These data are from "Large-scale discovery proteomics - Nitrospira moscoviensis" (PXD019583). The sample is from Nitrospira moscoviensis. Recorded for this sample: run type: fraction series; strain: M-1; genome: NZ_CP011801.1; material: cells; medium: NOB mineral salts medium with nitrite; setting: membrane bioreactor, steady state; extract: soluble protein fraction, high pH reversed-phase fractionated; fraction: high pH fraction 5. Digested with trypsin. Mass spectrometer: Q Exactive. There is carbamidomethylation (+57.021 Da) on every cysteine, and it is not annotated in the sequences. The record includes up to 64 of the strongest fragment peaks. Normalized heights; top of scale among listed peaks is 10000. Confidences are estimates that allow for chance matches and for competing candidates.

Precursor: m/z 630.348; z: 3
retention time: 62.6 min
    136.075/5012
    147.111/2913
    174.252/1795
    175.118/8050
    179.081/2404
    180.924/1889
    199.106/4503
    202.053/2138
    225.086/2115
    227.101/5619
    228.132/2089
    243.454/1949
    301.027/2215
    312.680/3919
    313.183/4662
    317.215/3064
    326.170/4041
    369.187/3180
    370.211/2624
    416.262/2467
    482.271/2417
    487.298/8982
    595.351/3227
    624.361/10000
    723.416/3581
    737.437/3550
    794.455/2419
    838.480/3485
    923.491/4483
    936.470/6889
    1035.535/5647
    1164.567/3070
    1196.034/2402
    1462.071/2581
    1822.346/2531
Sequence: RPDLLQAEQTLHAAVAR 99%
Calculated monoisotopic mass: 1888.0279 Da
Intensity explained: 48%
Cleavages seen: 12 of 16
Protein match: RND efflux system, outer membrane factor lipoprotein (ttgC, A0A0K2G6B8)
Protein's organism: Nitrospira moscoviensis
Matched peaks: 175.118 y1, 312.680 y6++, 326.170 int. PDL, 369.187 b3, 416.262 y4, 482.271 b4, 487.298 y5, 595.351 b5, 624.361 y6, 723.416 b6, 737.437 y7, 794.455 b7, 838.480 y8, 923.491 b8